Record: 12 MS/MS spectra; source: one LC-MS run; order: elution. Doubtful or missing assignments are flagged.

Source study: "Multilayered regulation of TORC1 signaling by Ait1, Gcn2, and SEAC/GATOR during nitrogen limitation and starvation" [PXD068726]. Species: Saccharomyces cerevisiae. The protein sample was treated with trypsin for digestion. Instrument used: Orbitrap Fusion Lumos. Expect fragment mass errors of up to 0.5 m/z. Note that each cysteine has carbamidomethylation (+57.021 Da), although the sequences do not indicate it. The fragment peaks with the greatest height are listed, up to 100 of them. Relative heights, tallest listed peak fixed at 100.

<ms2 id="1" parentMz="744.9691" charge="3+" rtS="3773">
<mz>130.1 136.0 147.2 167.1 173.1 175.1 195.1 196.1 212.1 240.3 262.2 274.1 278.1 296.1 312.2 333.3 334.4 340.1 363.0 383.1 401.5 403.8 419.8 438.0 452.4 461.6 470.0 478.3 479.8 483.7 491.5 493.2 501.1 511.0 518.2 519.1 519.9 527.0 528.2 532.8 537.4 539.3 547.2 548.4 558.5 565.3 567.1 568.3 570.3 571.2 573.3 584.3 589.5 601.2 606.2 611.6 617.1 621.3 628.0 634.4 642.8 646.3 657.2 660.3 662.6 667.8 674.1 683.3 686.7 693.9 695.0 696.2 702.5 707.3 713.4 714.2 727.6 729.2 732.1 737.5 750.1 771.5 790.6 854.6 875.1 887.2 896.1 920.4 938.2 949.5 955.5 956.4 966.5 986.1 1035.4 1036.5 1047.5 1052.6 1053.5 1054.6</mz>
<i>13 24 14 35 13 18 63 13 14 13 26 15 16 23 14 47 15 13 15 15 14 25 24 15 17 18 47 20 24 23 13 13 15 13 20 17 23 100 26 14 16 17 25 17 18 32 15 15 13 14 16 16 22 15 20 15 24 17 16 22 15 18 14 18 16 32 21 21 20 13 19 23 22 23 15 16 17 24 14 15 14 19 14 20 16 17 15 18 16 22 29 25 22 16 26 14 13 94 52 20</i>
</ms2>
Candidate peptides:
1. GHTSS(+79.97)ISSYT(+79.97)PNQNEHASR, 30%
2. GHTS(+79.97)SISSYT(+79.97)PNQNEHASR, 20%
3. GHTSSIS(+79.97)SYT(+79.97)PNQNEHASR, 15%
4. GHTSSISS(+79.97)YT(+79.97)PNQNEHASR, 5%
Assignments for the first candidate: 175.1 -> y1 | 262.2 -> y2 | 333.3 -> y3 | 470.0 -> y4 | 713.4 -> y6 | 955.5 -> y8 | 1052.6 -> y9 | 527.0 -> y9^2 | 195.1 -> b2 | 296.1 -> b3 | 383.1 -> b4 | 278.1 -> b3-H2O | 565.3 -> b6-H3PO4 | 167.1 -> a2 | 136.0 -> immonium Y | 1053.5 -> y9 isotope

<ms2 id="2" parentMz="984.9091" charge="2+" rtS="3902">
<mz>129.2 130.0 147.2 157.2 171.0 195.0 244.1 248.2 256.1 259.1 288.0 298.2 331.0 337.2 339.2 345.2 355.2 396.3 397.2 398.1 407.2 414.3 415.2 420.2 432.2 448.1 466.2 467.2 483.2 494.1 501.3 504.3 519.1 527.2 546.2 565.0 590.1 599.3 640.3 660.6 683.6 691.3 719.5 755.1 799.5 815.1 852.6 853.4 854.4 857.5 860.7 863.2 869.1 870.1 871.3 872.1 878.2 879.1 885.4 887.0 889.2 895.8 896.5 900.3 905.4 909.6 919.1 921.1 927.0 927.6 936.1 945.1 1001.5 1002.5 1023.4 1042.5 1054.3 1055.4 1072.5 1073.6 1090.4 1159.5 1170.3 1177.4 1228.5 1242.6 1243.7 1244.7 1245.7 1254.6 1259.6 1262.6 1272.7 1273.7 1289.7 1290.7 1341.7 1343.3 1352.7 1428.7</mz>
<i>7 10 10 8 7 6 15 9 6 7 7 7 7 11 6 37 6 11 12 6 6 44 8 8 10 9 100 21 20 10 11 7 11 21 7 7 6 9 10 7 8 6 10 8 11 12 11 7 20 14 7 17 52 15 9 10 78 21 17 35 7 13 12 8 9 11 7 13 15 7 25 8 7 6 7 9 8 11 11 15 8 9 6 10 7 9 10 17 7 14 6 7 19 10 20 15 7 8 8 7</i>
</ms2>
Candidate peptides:
1. RSSTINNDSDSLS(+79.97)S(+79.97)PTK, 45%
2. RSSTINNDSDS(+79.97)LSS(+79.97)PTK, 10%
3. RSST(+79.97)INNDSDSLS(+79.97)SPTK, 10%
4. RSSTINNDS(+79.97)DSLSS(+79.97)PTK, 5%
Assignments for the first candidate: 147.2 -> y1 | 248.2 -> y2 | 345.2 -> y3 | 244.1 -> b2 | 331.0 -> b3 | 432.2 -> b4 | 1090.4 -> b10 | 1177.4 -> b11 | 494.1 -> y4-H2O | 896.5 -> y8-H3PO4 | 527.2 -> b5-H2O | 1072.5 -> b10-H2O | 1073.6 -> b10-NH3 | 1159.5 -> b11-H2O | 1272.7 -> b12-H2O | 1262.6 -> a12 | 414.3 -> y4-H3PO4 or b4-H2O | 863.2 -> b16-H3PO4^2 or y15^2 | 936.1 -> precursor-H3PO4^2 | 1273.7 -> b12-H2O isotope

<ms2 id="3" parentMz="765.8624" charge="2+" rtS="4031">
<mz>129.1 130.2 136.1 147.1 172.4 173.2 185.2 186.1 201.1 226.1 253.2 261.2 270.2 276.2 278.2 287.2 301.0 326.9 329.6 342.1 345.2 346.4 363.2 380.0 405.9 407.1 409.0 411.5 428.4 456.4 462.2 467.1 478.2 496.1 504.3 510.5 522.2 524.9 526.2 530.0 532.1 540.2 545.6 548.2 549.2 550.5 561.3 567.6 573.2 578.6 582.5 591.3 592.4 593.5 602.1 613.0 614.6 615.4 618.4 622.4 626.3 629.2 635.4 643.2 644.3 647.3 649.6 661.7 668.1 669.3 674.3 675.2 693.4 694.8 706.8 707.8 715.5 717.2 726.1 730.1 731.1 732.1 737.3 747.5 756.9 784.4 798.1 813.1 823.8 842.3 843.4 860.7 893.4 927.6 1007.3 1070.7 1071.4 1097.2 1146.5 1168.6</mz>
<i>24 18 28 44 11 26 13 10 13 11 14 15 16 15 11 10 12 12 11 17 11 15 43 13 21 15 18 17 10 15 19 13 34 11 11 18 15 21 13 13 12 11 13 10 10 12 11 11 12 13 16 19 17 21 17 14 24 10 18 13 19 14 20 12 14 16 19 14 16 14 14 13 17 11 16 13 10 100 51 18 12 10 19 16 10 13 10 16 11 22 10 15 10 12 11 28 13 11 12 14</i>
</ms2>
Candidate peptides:
1. IRS(+79.97)SSSLELDSEK, 45%
2. IRSS(+79.97)SSLELDSEK, 40%
3. IRSSS(+79.97)SLELDSEK, 5%
4. IRSSSS(+79.97)LELDSEK, 5%
Species: Saccharomyces cerevisiae
Assignments for the first candidate: 147.1 -> y1 | 276.2 -> y2 | 363.2 -> y3 | 478.2 -> y4 | 591.3 -> y5 | 1007.3 -> y9 | 270.2 -> b2 | 1168.6 -> b10 | 129.1 -> y1-H2O | 253.2 -> b2-NH3 | 842.3 -> b8-H3PO4 | 1070.7 -> b10-H3PO4 | 409.0 -> a3 | 717.2 -> precursor-H3PO4^2 | 756.9 -> precursor-H2O^2 | 843.4 -> b8-H3PO4 isotope

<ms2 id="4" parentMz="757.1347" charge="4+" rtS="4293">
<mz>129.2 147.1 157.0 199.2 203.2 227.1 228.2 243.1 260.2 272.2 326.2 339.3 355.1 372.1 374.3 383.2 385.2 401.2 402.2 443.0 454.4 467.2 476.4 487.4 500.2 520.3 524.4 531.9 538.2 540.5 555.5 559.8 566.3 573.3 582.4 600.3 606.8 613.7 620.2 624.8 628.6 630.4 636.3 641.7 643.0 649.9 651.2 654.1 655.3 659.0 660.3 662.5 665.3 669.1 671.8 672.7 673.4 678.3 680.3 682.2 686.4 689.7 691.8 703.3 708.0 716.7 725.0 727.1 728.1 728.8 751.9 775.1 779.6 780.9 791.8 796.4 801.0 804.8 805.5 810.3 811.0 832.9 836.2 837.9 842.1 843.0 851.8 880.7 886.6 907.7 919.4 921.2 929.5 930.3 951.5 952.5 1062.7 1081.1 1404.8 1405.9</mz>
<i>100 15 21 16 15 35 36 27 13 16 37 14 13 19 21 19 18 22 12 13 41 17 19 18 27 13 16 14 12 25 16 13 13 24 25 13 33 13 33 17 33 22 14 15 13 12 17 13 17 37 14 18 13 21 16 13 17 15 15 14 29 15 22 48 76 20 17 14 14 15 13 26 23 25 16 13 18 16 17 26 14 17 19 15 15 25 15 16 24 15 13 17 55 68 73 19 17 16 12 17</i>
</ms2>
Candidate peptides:
1. SDS(+79.97)EVNQEAKPEVKPEVKPETHINLK, 80%
2. S(+79.97)DSEVNQEAKPEVKPEVKPETHINLK, 15%
Species: Saccharomyces cerevisiae
Assignments for the first candidate: 147.1 -> y1 | 260.2 -> y2 | 374.3 -> y3 | 487.4 -> y4 | 951.5 -> y8 | 540.5 -> y9^2 | 1404.8 -> y12 | 703.3 -> y12^2 | 929.5 -> y16^2 | 620.2 -> y16^3 | 203.2 -> b2 | 129.2 -> y1-H2O | 272.2 -> b3-H3PO4 | 500.2 -> b5-H3PO4 | 952.5 -> y8 isotope

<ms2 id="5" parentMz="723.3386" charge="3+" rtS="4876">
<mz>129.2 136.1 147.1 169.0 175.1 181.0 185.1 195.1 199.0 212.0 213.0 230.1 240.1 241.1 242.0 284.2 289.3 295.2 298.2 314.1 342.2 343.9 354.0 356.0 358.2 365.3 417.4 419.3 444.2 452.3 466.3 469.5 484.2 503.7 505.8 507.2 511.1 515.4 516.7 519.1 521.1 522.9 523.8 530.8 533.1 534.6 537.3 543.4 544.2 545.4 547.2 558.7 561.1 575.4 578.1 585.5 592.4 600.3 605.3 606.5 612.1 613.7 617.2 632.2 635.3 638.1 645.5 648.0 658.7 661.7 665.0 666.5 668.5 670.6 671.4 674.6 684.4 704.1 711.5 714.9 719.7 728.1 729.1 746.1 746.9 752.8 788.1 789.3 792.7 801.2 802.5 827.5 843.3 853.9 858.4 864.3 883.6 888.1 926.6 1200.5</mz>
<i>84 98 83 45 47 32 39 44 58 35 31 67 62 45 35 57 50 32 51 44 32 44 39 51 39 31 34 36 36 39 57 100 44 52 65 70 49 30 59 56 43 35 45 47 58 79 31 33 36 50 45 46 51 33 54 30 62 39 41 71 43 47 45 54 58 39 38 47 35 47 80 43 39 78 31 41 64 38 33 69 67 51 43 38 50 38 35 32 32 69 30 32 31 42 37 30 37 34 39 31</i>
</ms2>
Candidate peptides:
1. TQGS(+79.97)LPEASQYYQHTLHK, 75%
2. TQGSLPEASQYYQHT(+79.97)LHK, 5%
3. TQGSLPEASQY(+79.97)YQHTLHK, 5%
4. T(+79.97)QGSLPEASQYYQHTLHK, 5%
Species: Saccharomyces cerevisiae
Assignments for the first candidate: 147.1 -> y1 | 284.2 -> y2 | 635.3 -> y5 | 926.6 -> y7 | 752.8 -> y12^2 | 230.1 -> b2 | 864.3 -> b8 | 136.1 -> immonium Y

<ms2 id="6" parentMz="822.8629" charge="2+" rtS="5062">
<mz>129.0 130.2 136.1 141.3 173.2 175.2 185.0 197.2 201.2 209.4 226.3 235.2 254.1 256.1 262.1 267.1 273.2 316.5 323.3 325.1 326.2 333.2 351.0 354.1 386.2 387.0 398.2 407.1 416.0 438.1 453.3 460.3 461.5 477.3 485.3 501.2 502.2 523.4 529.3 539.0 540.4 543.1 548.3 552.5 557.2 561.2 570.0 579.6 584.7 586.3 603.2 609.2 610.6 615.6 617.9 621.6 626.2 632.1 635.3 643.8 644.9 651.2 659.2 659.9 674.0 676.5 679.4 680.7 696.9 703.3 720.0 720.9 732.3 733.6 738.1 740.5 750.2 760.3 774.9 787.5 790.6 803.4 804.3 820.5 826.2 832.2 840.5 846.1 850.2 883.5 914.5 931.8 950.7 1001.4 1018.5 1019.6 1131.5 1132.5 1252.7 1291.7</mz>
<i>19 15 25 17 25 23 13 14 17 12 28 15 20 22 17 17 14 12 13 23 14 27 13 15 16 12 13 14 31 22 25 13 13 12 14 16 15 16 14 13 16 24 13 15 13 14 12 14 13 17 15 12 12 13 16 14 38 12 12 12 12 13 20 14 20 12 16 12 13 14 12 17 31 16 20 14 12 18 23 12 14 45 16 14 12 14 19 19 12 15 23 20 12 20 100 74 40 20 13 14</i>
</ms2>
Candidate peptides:
1. S(+79.97)VSCISQAENGVASR, 50%
2. SVS(+79.97)CISQAENGVASR, 50%
Species: Saccharomyces cerevisiae
Assignments for the first candidate: 175.2 -> y1 | 262.1 -> y2 | 333.2 -> y3 | 603.2 -> y6 | 732.3 -> y7 | 803.4 -> y8 | 1018.5 -> y10 | 1131.5 -> y11 | 1291.7 -> y12 | 267.1 -> b2 | 354.1 -> b3 | 586.3 -> y6-NH3 | 256.1 -> b3-H3PO4 | 416.0 -> b4-H3PO4 | 609.2 -> b5-H2O | 804.3 -> y8 isotope | 1019.6 -> y10 isotope | 1132.5 -> y11 isotope

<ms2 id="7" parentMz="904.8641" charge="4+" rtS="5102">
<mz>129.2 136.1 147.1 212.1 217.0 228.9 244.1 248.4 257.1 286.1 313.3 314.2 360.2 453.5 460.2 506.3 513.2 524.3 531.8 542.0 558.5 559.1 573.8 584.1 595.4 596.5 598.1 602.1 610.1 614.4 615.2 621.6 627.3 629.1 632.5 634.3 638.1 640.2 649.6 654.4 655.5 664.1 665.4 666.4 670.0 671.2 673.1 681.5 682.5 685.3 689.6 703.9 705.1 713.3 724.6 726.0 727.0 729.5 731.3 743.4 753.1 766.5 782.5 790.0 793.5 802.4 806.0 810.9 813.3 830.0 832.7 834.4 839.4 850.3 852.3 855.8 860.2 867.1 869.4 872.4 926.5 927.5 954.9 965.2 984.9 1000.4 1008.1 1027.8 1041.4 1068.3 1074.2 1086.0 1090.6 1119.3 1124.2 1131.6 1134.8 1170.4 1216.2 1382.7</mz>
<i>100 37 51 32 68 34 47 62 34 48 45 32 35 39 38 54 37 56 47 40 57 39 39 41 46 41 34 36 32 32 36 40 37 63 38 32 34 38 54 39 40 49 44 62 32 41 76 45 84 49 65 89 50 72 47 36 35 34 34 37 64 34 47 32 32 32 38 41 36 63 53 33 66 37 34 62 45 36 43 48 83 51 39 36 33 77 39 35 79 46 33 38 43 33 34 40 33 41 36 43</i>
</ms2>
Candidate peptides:
1. KRGSSS(+79.97)FGNDDINNNDDDDDANEDDESAYLTK, 35%
2. KRGS(+79.97)SSFGNDDINNNDDDDDANEDDESAYLTK, 35%
3. KRGSS(+79.97)SFGNDDINNNDDDDDANEDDESAYLTK, 30%
Species: Saccharomyces cerevisiae
Assignments for the first candidate: 147.1 -> y1 | 524.3 -> y4 | 595.4 -> y5 | 682.5 -> y6 | 926.5 -> y8 | 1041.4 -> y9 | 1170.4 -> y10 | 1074.2 -> b19^2 | 1131.6 -> b20^2 | 257.1 -> a2 | 136.1 -> immonium Y | 927.5 -> y8 isotope

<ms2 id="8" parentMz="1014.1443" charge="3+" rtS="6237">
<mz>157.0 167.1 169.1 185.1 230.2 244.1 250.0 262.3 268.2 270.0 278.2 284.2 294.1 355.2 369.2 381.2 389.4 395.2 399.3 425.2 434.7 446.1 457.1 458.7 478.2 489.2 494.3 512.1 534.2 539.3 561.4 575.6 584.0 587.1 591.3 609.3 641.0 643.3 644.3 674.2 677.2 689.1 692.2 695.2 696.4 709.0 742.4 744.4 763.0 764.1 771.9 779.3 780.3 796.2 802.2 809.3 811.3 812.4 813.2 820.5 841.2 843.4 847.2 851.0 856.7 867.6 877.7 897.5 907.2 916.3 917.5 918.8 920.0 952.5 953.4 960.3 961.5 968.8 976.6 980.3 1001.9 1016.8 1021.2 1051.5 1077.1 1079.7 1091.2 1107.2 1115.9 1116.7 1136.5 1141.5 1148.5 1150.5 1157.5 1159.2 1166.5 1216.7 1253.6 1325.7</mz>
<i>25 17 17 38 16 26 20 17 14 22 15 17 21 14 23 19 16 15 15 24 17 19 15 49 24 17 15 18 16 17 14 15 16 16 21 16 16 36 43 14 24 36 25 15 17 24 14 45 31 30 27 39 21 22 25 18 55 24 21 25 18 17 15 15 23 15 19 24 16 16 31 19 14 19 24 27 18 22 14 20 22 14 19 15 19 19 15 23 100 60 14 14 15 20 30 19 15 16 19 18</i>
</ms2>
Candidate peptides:
1. SS(+79.97)SPSPSTPPVTTLPSLASSYHSNTQSSR, 20%
2. SSS(+79.97)PSPSTPPVTTLPSLASSYHSNTQSSR, 20%
3. S(+79.97)SSPSPSTPPVTTLPSLASSYHSNTQSSR, 20%
4. SSSPSPSTPPVTT(+79.97)LPSLASSYHSNTQSSR, 10%
Assignments for the first candidate: 262.3 -> y2 | 779.3 -> y7 | 916.3 -> y8 | 458.7 -> y8^2 | 1166.5 -> y10 | 1253.6 -> y11 | 763.0 -> y14^2 | 918.8 -> y17^2 | 1115.9 -> y21^2 | 744.4 -> y21^3 | 1148.5 -> y10-H2O | 157.0 -> b2-H3PO4 or y1-H2O | 244.1 -> b3-H3PO4 or y2-H2O | 692.2 -> y6 or b7-H2O | 811.3 -> b8 or y15^2 | 780.3 -> y7 isotope

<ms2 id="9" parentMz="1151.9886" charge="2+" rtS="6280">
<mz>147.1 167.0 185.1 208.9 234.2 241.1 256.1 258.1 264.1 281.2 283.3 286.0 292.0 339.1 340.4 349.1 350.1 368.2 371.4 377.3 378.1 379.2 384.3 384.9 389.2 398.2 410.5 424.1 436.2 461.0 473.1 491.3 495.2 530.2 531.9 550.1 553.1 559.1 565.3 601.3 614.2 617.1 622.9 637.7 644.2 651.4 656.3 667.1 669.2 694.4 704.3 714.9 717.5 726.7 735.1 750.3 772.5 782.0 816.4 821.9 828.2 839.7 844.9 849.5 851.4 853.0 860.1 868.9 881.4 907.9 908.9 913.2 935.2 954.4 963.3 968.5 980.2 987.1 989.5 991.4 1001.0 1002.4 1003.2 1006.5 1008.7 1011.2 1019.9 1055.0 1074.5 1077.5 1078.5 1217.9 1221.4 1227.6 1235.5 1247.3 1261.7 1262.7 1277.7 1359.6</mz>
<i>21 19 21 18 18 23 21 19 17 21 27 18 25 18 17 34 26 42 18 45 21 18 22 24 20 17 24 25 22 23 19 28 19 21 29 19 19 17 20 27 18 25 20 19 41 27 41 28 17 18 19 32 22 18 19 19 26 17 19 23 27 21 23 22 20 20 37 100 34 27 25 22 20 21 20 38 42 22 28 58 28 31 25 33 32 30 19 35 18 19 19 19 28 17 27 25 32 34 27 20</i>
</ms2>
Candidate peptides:
1. NTSS(+79.97)PPIS(+79.97)PNAAAIQEEDSSK, 55%
2. NT(+79.97)SSPPIS(+79.97)PNAAAIQEEDSSK, 15%
3. NTS(+79.97)SPPIS(+79.97)PNAAAIQEEDSSK, 10%
4. NT(+79.97)SS(+79.97)PPISPNAAAIQEEDSSK, 10%
Species: Saccharomyces cerevisiae
Assignments for the first candidate: 147.1 -> y1 | 234.2 -> y2 | 436.2 -> y4 | 565.3 -> y5 | 694.4 -> y6 | 1006.5 -> y9 | 1077.5 -> y10 | 1262.7 -> y12 | 1359.6 -> y13 | 868.9 -> y16^2 | 1001.0 -> y18^2 | 714.9 -> y14-H3PO4^2 | 286.0 -> b3-NH3 | 550.1 -> b5-NH3

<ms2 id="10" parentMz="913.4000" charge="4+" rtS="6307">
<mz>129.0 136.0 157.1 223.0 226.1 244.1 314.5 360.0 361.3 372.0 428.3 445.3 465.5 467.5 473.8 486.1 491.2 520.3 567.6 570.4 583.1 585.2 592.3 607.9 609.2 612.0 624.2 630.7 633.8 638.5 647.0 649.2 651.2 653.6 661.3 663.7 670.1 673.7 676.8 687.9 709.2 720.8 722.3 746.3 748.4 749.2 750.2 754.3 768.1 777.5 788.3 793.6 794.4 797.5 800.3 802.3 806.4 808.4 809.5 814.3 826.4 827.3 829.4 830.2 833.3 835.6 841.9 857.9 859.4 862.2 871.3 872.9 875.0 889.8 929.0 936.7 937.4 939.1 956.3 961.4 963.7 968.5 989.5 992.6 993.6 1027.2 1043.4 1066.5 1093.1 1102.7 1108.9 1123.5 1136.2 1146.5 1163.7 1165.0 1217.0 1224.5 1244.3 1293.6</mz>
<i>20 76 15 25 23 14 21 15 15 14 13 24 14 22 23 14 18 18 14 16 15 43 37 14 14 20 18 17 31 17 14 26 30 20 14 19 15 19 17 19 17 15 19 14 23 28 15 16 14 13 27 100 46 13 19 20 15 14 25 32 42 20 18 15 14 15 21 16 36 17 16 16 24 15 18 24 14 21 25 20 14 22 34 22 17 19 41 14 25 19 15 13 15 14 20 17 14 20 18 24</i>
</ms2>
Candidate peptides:
1. KLPEDDQYLYSDDT(+79.97)NSS(+79.97)IIAEEELHHSVDK, 25%
2. KLPEDDQYLYSDDTNS(+79.97)S(+79.97)IIAEEELHHSVDK, 15%
3. KLPEDDQYLYSDDT(+79.97)NS(+79.97)SIIAEEELHHSVDK, 15%
4. KLPEDDQYLYS(+79.97)DDTNSS(+79.97)IIAEEELHHSVDK, 10%
Assignments for the first candidate: 585.2 -> y5 | 722.3 -> y6 | 1293.6 -> y11 | 592.3 -> y15^3 | 826.4 -> b7 | 989.5 -> b8 | 676.8 -> b11^2 | 1066.5 -> b17^2 | 129.0 -> y1-H2O | 244.1 -> y2-H2O | 1043.4 -> y18-H3PO4^2 | 808.4 -> b7-H2O | 833.3 -> b14-H3PO4^2 | 961.4 -> a8 | 136.0 -> immonium Y | 827.3 -> b7 isotope

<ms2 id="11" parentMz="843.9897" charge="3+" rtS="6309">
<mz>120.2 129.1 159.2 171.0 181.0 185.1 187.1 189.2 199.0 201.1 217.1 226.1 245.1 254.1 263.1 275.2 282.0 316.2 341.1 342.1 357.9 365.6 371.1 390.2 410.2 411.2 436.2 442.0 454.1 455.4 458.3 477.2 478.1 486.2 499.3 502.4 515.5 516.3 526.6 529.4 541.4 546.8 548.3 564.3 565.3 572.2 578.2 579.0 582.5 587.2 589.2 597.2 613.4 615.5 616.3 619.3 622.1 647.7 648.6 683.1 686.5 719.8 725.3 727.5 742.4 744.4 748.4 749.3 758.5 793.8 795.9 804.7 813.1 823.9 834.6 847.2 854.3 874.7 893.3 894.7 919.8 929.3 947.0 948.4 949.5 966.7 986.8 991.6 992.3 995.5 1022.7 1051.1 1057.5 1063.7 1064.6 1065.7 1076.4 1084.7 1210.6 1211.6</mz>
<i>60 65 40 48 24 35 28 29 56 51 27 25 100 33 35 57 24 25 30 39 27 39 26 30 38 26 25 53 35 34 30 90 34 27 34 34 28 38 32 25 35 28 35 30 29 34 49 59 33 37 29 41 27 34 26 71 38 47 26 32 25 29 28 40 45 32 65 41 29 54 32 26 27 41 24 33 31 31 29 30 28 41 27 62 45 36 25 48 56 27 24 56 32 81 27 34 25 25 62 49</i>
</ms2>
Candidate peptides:
1. ESDEDS(+79.97)DADEFFDAEEAASDKK, 50%
2. ES(+79.97)DEDSDADEFFDAEEAASDKK, 45%
Species: Saccharomyces cerevisiae
Assignments for the first candidate: 275.2 -> y2 | 390.2 -> y3 | 477.2 -> y4 | 548.3 -> y5 | 619.3 -> y6 | 748.4 -> y7 | 948.4 -> y9 | 1210.6 -> y11 | 894.7 -> y16^2 | 217.1 -> b2 | 929.3 -> b8 | 992.3 -> b17^2 | 129.1 -> y1-H2O | 189.2 -> a2 | 725.3 -> b12-H2O^2 or b6-H2O | 120.2 -> immonium F | 478.1 -> y4 isotope | 749.3 -> y7 isotope | 949.5 -> y9 isotope | 1211.6 -> y11 isotope

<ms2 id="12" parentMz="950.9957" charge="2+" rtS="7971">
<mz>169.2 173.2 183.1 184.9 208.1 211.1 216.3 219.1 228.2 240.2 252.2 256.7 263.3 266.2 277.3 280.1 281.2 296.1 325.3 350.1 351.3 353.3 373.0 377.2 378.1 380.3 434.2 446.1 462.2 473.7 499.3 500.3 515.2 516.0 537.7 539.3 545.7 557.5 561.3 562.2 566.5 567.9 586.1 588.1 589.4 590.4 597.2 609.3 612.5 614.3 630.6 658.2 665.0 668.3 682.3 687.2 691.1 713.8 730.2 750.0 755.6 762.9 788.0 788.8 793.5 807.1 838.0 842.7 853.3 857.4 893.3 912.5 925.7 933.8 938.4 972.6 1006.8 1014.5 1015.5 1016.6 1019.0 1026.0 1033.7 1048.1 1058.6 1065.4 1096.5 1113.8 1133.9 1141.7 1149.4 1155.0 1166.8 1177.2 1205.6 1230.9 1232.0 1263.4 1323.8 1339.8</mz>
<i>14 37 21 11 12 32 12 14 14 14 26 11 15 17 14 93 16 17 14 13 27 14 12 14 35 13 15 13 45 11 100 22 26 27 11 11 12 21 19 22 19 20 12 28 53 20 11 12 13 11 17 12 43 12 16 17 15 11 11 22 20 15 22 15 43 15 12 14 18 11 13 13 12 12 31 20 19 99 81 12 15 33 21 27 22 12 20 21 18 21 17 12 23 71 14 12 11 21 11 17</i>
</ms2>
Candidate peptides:
1. S(+79.97)IPLSPIVPESSDPAALK, 85%
Mass error: +9.1 ppm
Bonds covered: 5 of 17
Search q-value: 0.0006
Species: Saccharomyces cerevisiae
Assignments: 499.3 -> y5 | 614.3 -> y6 | 1014.5 -> y10 | 1323.8 -> y13 | 378.1 -> b3 | 597.2 -> y6-NH3 | 183.1 -> b2-H3PO4 | 280.1 -> b3-H3PO4 | 350.1 -> a3 | 500.3 -> y5 isotope | 1015.5 -> y10 isotope